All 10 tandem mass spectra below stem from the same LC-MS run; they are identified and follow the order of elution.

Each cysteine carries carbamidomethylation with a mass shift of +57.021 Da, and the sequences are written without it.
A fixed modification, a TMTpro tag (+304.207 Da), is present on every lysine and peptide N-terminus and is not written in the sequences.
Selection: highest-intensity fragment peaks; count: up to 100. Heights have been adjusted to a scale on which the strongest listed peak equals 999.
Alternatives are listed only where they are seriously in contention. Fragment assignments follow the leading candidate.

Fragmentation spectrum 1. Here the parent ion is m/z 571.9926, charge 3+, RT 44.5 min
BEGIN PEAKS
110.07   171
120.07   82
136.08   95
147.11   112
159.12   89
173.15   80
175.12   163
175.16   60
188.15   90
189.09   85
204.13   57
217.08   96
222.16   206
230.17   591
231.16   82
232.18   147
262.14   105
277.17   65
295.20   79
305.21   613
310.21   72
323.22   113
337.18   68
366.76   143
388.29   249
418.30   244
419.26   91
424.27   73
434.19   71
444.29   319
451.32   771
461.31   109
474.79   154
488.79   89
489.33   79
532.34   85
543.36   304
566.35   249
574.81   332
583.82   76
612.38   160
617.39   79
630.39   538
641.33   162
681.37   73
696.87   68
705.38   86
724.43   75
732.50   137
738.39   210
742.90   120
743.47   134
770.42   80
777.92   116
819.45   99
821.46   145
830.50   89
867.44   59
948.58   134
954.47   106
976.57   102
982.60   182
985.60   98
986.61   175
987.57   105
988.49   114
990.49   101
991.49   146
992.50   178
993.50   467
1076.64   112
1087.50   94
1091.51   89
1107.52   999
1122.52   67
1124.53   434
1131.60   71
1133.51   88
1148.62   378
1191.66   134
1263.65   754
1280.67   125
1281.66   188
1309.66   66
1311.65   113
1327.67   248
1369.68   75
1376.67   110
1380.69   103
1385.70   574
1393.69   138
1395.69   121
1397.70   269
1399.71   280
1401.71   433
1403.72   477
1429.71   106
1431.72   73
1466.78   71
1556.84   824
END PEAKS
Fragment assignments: b1(2+) at 231.16, intact tag at 305.21, b5(2+) at 424.27, y1 at 451.32, b1 at 461.31, b6(2+) at 488.79, b2-17 at 543.36, y2 at 566.35, b8(2+) at 574.81, b3-17 at 630.39, y3 at 681.37, y4 at 738.39, b4-17 at 743.47, b5-17 at 830.50, y5 at 867.44, a6 at 948.58, y6 at 954.47, b6 at 976.57, b8-17 at 1131.60, b8 at 1148.62, b9 at 1263.65
Best hit: RVSISEGDDK (near certain)
Molecular formula: C60[13C]14H126N16[15N]4O25
Calculated monoisotopic mass: 1712.9554 Da
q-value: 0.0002
Protein match: rRNA 2'-O-methyltransferase fibrillarin (Fbl, P35550)

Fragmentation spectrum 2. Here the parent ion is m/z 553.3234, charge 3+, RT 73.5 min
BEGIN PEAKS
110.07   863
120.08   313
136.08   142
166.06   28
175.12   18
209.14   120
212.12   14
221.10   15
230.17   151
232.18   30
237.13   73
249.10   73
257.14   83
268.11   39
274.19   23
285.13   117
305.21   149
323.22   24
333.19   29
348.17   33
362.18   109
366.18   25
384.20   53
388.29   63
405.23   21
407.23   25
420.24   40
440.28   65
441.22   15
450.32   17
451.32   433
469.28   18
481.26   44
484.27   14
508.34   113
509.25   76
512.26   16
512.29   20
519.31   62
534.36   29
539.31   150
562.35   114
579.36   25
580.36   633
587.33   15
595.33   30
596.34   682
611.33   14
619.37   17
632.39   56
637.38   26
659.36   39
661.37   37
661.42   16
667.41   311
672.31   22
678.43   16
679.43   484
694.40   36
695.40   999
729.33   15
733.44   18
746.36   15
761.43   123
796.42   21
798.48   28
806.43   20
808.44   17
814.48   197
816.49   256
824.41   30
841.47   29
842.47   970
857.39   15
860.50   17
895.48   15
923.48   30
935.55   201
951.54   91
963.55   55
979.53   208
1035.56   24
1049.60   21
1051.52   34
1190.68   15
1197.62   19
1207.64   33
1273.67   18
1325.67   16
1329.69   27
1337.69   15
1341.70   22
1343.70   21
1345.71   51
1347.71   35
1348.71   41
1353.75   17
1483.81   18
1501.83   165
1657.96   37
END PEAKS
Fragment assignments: H immonium at 110.07, F immonium at 120.08, Y immonium at 136.08, internal HV-28 at 209.14, internal HV at 237.13, internal FH-28 at 257.14, internal FH at 285.13, intact tag at 305.21, internal HVE-18 at 348.17, internal HVE at 366.18, internal VFH at 384.20, a1 at 440.28, internal GVFH at 441.22, y1 at 451.32, b2 at 539.31, y2-18 at 562.35, y2 at 580.36, b3 at 596.34, y3-18 at 661.42, a4 at 667.41, y3 at 679.43, b4 at 695.40, y4-18 at 798.48, a5 at 814.48, y4 at 816.49, b5 at 842.47, a6 at 951.54, y5 at 963.55, b6 at 979.53, y8 at 1190.68, b8 at 1207.64, prec at 1657.96
Best hit: YAGVFHVEK (near certain)
Molecular formula: C66[13C]14H122N14[15N]4O19
Calculated monoisotopic mass: 1656.9485 Da
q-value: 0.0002
Protein match: CD44 antigen (Cd44, P15379)

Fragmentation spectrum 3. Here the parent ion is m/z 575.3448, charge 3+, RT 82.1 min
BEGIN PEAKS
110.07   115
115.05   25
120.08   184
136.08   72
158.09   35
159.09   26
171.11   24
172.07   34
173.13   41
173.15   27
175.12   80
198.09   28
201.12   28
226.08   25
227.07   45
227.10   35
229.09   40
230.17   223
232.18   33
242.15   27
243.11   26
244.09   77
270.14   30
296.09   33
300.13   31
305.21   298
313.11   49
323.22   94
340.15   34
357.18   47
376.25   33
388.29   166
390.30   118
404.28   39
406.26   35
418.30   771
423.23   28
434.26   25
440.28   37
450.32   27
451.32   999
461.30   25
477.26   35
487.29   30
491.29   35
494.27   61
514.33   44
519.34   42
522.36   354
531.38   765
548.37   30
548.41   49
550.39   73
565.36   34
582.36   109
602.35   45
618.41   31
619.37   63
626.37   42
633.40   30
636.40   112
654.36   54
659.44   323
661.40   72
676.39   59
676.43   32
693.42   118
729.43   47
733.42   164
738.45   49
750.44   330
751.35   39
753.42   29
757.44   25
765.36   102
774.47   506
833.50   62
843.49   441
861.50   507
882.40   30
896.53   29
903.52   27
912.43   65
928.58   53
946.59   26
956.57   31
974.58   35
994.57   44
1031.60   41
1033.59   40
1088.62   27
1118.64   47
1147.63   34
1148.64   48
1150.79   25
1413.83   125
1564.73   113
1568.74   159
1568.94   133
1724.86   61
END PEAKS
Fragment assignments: internal GG at 115.05, internal LG at 171.11, internal GN at 172.07, internal SL-28 at 173.13, internal SL at 201.12, internal GGN at 229.09, internal LQ at 242.15, internal GNA at 243.11, internal QD at 244.09, internal GGNA at 300.13, intact tag at 305.21, internal LQD at 357.18, a1 at 390.30, b1 at 418.30, y1 at 451.32, y2 at 522.36, b2 at 531.38, y3-17 at 619.37, y3 at 636.40, b3 at 659.44, y4-17 at 676.39, y4 at 693.42, y5-17 at 733.42, y5 at 750.44, b4-17 at 757.44, b4 at 774.47, a5 at 833.50, b5-18 at 843.49, b5 at 861.50, a6 at 946.59, b6-18 at 956.57, b6 at 974.58, b7 at 1031.60, b8 at 1088.62
Best hit: LLQDSLGGNAK (near certain)
Molecular formula: C63[13C]14H132N16[15N]4O23
Calculated monoisotopic mass: 1723.0125 Da
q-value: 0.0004

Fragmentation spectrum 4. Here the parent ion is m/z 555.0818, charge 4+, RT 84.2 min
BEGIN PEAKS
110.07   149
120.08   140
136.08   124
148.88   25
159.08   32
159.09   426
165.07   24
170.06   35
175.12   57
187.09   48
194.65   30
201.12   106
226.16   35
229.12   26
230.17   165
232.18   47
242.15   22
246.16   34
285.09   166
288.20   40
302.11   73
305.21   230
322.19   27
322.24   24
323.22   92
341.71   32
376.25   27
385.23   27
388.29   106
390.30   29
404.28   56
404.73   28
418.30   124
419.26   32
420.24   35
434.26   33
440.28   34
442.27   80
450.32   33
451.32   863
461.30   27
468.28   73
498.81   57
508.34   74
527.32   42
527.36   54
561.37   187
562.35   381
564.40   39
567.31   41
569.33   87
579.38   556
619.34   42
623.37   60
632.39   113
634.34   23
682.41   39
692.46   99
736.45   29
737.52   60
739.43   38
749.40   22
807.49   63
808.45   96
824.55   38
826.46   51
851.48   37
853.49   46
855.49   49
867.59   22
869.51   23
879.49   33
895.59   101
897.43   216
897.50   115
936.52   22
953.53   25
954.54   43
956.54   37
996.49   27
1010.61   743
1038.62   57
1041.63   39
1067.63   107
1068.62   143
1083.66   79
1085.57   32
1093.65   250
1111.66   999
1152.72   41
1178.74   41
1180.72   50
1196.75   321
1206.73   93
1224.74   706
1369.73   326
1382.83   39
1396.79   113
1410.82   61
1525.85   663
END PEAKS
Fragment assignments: internal SA at 159.08, W immonium at 159.09, internal DI-28 at 201.12, y1(2+) at 226.16, internal DI at 229.12, internal IQ at 242.15, internal WD at 302.11, intact tag at 305.21, y1 at 451.32, y2-18 at 561.37, y2-17 at 562.35, y2 at 579.38, y3 at 692.46, b1 at 737.52, y4 at 807.49, b2 at 824.55, a3 at 867.59, b3 at 895.59, b4 at 1010.61, a5 at 1083.66, b5-18 at 1093.65, b5 at 1111.66, a6 at 1196.75, b6-18 at 1206.73, b6 at 1224.74, a7 at 1382.83, b7 at 1410.82, b8 at 1525.85
Best hit: KSADTLWDIQK (near certain)
Molecular formula: C82[13C]21H168N18[15N]6O28
Calculated monoisotopic mass: 2216.2987 Da
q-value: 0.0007
Protein match: L-lactate dehydrogenase B chain (Ldhb, P16125)

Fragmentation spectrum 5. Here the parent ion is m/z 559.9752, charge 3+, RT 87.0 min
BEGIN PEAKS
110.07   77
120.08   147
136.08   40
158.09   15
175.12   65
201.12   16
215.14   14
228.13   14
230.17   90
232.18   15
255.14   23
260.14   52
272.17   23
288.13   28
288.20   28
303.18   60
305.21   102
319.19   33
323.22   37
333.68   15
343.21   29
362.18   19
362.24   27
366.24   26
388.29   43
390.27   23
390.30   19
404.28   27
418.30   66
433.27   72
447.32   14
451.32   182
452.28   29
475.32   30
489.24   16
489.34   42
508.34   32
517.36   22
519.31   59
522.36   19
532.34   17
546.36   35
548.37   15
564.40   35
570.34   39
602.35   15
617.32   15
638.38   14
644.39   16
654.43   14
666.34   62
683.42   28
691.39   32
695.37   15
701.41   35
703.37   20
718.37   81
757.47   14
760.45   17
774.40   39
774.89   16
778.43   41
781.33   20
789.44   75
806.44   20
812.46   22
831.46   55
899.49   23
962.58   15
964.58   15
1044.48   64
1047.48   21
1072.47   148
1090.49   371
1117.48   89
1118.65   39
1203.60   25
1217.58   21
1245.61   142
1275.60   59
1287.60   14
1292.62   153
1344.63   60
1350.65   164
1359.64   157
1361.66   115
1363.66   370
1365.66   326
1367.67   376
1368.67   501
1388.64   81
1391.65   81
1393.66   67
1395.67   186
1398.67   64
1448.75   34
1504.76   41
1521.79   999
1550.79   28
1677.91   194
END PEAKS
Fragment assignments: y1-17 at 158.09, y1 at 175.12, y2-17 at 255.14, y2 at 272.17, intact tag at 305.21, y3 at 343.21, b1 at 404.28, b2 at 519.31, y5 at 570.34, b3-64 at 602.35, b3 at 666.34, y6 at 683.42, y7 at 812.46, y8 at 899.49, prec at 1677.91
Best hit: VDM[Oxidation]LSEINIAPR (very likely)
Molecular formula: C66[13C]7H125N17[15N]2O23S
Calculated monoisotopic mass: 1676.9092 Da
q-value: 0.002
Protein match: CCR4-NOT transcription complex subunit 1 (Cnot1, Q6ZQ08)

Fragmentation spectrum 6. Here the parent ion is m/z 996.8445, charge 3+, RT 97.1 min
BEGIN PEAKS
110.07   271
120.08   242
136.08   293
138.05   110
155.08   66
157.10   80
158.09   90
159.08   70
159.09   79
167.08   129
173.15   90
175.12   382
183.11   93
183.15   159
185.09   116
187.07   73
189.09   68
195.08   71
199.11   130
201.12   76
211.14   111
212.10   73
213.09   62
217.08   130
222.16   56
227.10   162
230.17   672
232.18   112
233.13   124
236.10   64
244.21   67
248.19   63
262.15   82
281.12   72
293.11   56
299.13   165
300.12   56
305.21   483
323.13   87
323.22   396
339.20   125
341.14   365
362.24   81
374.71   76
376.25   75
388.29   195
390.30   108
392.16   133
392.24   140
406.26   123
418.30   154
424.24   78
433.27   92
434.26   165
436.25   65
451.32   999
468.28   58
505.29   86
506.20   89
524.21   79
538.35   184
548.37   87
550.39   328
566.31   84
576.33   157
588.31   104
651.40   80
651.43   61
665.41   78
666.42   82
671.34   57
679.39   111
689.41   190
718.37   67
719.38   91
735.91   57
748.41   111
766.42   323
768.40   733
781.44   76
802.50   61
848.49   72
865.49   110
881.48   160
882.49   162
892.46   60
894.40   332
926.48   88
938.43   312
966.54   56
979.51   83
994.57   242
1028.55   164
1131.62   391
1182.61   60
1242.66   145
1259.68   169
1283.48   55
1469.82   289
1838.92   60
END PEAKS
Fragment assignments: F immonium at 120.08, Y immonium at 136.08, intact tag at 305.21, b1 at 392.24, y1 at 451.32, y2 at 538.35, b3 at 566.31, a4 at 651.40, b4 at 679.39, b5-18 at 748.41, b5 at 766.42, b6 at 865.49, b7 at 966.54, y6 at 1028.55, b9 at 1182.61
Best hit: SSSLSVTTDFSESLQSPYTESK (very likely)
Molecular formula: C117[13C]14H208N26[15N]4O48
Calculated monoisotopic mass: 2987.5108 Da
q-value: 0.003
Protein match: LIM domain only 7 (Lmo7, A0AAQ4VMW3)

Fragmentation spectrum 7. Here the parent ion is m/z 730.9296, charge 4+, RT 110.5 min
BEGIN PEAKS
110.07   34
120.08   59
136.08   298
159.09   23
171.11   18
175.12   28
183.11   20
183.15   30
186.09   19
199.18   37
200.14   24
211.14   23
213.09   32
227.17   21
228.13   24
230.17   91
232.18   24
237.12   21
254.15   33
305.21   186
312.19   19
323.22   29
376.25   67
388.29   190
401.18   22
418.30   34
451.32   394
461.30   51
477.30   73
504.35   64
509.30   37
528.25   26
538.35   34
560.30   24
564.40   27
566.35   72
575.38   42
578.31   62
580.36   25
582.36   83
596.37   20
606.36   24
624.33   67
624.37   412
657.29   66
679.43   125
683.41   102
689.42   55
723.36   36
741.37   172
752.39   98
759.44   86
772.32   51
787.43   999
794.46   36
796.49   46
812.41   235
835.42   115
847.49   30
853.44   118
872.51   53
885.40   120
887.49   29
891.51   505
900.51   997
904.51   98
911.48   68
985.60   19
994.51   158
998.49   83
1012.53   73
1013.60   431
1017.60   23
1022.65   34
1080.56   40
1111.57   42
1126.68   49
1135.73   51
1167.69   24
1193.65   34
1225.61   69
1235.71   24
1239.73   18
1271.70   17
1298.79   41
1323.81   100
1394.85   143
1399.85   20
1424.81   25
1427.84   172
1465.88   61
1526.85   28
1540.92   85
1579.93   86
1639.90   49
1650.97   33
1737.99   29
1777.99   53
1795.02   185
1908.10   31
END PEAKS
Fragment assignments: F immonium at 120.08, Y immonium at 136.08, internal IG at 171.11, internal AN at 186.09, internal LL-28 at 199.18, internal PD at 213.09, internal LL at 227.17, intact tag at 305.21, b1 at 376.25, y1 at 451.32, b2 at 477.30, internal AK at 504.35, y2 at 566.35, internal AAK at 575.38, a3 at 596.37, b3-18 at 606.36, b3 at 624.37, y3 at 679.43, internal NAAK at 689.42, a4 at 759.44, b4 at 787.43, y4 at 794.46, a5 at 872.51, y5 at 891.51, b5 at 900.51, a6 at 985.60, b6 at 1013.60, b7 at 1126.68, y6 at 1323.81, y7 at 1394.85, y8 at 1465.88, b12 at 1526.85, y9 at 1579.93, y10 at 1650.97, y11 at 1737.99, y12-17 at 1777.99, y12 at 1795.02, y13 at 1908.10
Best hit: ATFYLLIGSANAAKPDLDK (near certain)
Molecular formula: C116[13C]21H221N25[15N]6O37
Calculated monoisotopic mass: 2919.6891 Da
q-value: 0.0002
Probable second peptide in the scan: GFDQTINLILDESHER, charge 3, m/z 731.05; its peaks: y1 at 175.12, b2 at 509.30, y4 at 528.25, b3 at 624.33, y5 at 657.29, b4 at 752.39, y6 at 772.32, b5 at 853.44, y7 at 885.40, y8 at 998.49, b7 at 1080.56, y9 at 1111.57, b8 at 1193.65, y10 at 1225.61

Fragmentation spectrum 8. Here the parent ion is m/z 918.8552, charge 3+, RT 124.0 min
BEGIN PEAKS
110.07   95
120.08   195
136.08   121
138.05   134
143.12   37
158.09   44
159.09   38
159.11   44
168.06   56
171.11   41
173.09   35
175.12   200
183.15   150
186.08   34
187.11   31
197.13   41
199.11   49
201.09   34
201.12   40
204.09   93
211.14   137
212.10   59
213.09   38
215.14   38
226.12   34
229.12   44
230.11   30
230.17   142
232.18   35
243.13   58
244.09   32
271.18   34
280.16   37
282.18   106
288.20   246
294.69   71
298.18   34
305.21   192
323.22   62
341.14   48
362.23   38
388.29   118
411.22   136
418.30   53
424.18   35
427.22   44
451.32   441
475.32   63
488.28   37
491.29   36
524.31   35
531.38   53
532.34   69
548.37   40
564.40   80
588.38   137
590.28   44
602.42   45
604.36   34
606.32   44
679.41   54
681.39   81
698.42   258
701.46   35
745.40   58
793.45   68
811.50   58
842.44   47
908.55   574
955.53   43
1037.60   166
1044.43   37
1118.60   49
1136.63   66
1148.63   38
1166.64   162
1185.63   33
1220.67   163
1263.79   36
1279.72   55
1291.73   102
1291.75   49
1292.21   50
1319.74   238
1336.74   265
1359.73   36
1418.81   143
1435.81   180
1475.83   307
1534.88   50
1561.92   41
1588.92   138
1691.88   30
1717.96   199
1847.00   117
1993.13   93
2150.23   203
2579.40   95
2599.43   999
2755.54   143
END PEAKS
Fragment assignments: F immonium at 120.08, internal GL-28 at 143.12, y1-17 at 158.09, W immonium at 159.09, internal GL at 171.11, internal AE-28 at 173.09, y1 at 175.12, internal PL-28 at 183.15, internal AE at 201.09, internal TV at 201.12, internal PL at 211.14, internal LE-28 at 215.14, internal LE at 243.13, y2-17 at 271.18, internal PLA at 282.18, y2 at 288.20, intact tag at 305.21, internal PLAE at 411.22, y4 at 488.28, b1 at 491.29, internal PLAEI at 524.31, b2 at 606.32, y6-17 at 681.39, y6 at 698.42, b3-17 at 745.40, y7 at 811.50, b4-17 at 842.44, y8 at 908.55, b5-17 at 955.53, y9 at 1037.60, y10-18 at 1148.63, y10 at 1166.64, b7 at 1220.67, y11 at 1279.72, a8 at 1291.75, b8 at 1319.74, y12 at 1336.74, b9 at 1418.81, y13 at 1435.81, b10 at 1475.83, y14 at 1534.88, b11 at 1588.92, b12 at 1717.96, b13 at 1847.00, y18 at 1993.13
Best hit: WDRPLFTVVGLEEPLPLAEIR (near certain)
Molecular formula: C123[13C]7H205N29[15N]2O34
Calculated monoisotopic mass: 2753.5441 Da
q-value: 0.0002
Protein match: Protein KTI12 homolog (Kti12, Q9D1R2)

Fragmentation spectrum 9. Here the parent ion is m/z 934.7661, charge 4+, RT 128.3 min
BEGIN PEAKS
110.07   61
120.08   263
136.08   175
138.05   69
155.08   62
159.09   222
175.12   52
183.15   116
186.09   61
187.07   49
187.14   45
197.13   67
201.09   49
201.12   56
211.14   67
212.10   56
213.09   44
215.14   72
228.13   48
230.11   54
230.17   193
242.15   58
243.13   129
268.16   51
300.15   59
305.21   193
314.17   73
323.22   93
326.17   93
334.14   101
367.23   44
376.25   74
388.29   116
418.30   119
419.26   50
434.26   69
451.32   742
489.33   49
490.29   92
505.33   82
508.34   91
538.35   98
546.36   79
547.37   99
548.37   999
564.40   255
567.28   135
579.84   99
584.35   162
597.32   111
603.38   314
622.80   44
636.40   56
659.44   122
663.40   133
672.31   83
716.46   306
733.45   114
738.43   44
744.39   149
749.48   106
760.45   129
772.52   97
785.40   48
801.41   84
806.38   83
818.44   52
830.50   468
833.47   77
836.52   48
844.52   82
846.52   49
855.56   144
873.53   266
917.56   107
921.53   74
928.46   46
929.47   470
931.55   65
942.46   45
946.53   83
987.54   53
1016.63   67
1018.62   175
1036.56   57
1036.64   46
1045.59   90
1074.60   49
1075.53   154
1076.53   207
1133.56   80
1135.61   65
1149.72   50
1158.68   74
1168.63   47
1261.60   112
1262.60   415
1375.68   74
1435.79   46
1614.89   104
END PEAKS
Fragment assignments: W immonium at 159.09, internal LAD at 300.15, intact tag at 305.21, b1 at 419.26, y1 at 451.32, b2 at 490.29, y2 at 564.40, b3 at 603.38, b4 at 716.46, y4 at 749.48, b5 at 844.52, y6 at 921.53, b6 at 931.55, y7 at 1036.56, b7 at 1045.59, b8 at 1158.68
Best hit: NALLQSNLSQTQLATIWTLADIDGDGQLK (very likely)
Molecular formula: C152[13C]14H273N39[15N]4O53
Calculated monoisotopic mass: 3735.0340 Da
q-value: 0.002
Probable second peptide in the scan: EYFGQFGEIEAIELPIDPK, charge 3, m/z 935.17; its peaks: y2 at 548.37, b2 at 597.32, y3 at 663.40, b3 at 744.39, b4 at 801.41, y5 at 873.53, b5 at 929.47, b6 at 1076.53, b7 at 1133.56, b8 at 1262.60, b9 at 1375.68

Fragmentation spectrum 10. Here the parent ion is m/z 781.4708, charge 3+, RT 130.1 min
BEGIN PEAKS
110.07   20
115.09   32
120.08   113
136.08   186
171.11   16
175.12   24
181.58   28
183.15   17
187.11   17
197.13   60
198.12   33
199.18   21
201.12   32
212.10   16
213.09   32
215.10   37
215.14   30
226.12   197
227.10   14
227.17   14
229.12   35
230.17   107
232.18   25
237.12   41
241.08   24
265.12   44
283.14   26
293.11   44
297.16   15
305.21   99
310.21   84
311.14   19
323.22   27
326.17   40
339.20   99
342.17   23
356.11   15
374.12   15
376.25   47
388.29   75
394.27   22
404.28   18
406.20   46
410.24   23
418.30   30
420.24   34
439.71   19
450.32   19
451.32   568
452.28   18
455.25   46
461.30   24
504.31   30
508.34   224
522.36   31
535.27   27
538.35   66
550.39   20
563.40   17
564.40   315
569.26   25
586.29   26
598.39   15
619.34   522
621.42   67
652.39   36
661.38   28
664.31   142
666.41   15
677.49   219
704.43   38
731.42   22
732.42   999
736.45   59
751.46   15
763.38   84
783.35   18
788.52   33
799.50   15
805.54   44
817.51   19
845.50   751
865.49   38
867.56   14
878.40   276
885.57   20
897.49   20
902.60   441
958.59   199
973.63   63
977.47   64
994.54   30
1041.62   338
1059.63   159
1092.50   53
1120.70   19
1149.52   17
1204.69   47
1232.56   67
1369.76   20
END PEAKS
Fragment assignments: F immonium at 120.08, Y immonium at 136.08, internal IT-18 at 197.13, internal PQ-28 at 198.12, internal II-28 at 199.18, internal DI-28 at 201.12, internal IT at 215.14, internal PQ at 226.12, internal II at 227.17, internal DI at 229.12, internal TY-28 at 237.12, internal TY at 265.12, internal YF-28 at 283.14, internal APQ at 297.16, intact tag at 305.21, internal YF at 311.14, internal PQL at 339.20, b1 at 376.25, internal APQL at 410.24, y1 at 451.32, internal PQLL at 452.28, b3 at 504.31, y2 at 564.40, b4 at 619.34, y3 at 677.49, a5 at 704.43, b5 at 732.42, y4-17 at 788.52, y4 at 805.54, a6 at 817.51, b6 at 845.50, y5-17 at 885.57, y5 at 902.60, b7 at 958.59, y6 at 973.63, b8-18 at 1041.62, b8 at 1059.63, y7 at 1120.70, b9-18 at 1204.69, b10 at 1369.76
Best hit: AGADIIITYFAPQLLK (near certain)
Molecular formula: C99[13C]14H182N20[15N]4O28
Calculated monoisotopic mass: 2341.3906 Da
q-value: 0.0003
Protein match: Delta-aminolevulinic acid dehydratase (Alad, P10518)

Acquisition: Sample source (organism): Mus musculus. Experimental condition: material: chondrocytes; extract: total protein (unenriched); fraction: 01. Cleavage enzyme: trypsin. Spectra were acquired on Orbitrap Fusion Lumos.